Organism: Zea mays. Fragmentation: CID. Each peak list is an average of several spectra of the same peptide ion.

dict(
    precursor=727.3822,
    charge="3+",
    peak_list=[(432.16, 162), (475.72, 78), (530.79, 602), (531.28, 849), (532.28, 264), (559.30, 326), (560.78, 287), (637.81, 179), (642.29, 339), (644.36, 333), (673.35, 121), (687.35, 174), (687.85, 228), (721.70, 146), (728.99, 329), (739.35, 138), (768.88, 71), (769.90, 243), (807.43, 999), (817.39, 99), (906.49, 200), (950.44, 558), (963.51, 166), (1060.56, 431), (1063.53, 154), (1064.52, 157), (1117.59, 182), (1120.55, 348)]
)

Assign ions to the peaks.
[(531.28, "y5"), (644.36, "y6 +L"), (807.43, "y7 +Y"), (906.49, "y8 +V"), (963.51, "y9 +G"), (1060.56, "y10 +P"), (530.79, "y10++"), (1117.59, "y11 +G"), (559.30, "y11++"), (769.90, "y15++"), (432.16, "b3 +MYH"), (642.29, "b5 +PL"), (739.35, "b6 +P"), (950.44, "b8 +PN"), (475.72, "b8++"), (1063.53, "b9 +L"), (1120.55, "b10 +G"), (560.78, "b10++"), (637.81, "b12++ +PG"), (687.35, "b13++ +V"), (768.88, "b14++ +Y"), (721.70, "precursor-NH3+++"), (532.28, "y5 isotope"), (687.85, "b13++ isotope"), (1064.52, "b9 isotope")]

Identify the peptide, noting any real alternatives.
1) MYHPLPPNLGPGVYLGAVER (confidence 0.99)